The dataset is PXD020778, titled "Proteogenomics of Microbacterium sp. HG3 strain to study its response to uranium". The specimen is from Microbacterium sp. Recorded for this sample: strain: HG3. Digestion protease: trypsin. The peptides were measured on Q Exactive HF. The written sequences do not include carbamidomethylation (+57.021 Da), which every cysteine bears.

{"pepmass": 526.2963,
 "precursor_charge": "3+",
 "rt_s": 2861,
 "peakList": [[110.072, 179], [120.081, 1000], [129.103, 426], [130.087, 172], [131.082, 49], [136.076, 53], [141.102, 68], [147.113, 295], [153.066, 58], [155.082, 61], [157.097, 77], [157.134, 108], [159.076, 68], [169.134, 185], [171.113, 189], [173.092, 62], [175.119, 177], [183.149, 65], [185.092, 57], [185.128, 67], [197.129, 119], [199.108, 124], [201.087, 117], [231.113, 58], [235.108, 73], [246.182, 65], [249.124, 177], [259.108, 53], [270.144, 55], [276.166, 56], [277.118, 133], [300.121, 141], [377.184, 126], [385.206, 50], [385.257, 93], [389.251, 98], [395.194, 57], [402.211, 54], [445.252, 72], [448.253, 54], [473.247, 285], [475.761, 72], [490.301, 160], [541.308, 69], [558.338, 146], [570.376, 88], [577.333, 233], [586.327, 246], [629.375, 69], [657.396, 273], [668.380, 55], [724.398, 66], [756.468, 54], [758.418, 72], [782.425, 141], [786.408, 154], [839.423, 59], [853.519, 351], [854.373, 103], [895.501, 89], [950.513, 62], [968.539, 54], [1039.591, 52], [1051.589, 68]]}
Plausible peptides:
1. IPSDIGVGDHVVAAVK: 90%
Chemical formula: C70H117N19O22 | Precursor error: +3.2 ppm | Explained intensity: 18%
Fragment matches:
imm H: 110.072
y1-H2O: 129.103
y1-NH3: 130.087
y1: 147.113
a2: 183.149
y2: 246.182
b4-H2O: 395.194
y9(2+): 448.253
y9: 895.501
y11: 1051.589
Likely co-fragmented peptide: GTAGHDSIDFSTLTR/3 at m/z 526.59, with b2 159.076, y1 175.119, y2 276.166, y3 389.251, y4 490.301, y5 577.333, y6 724.398, y7 839.423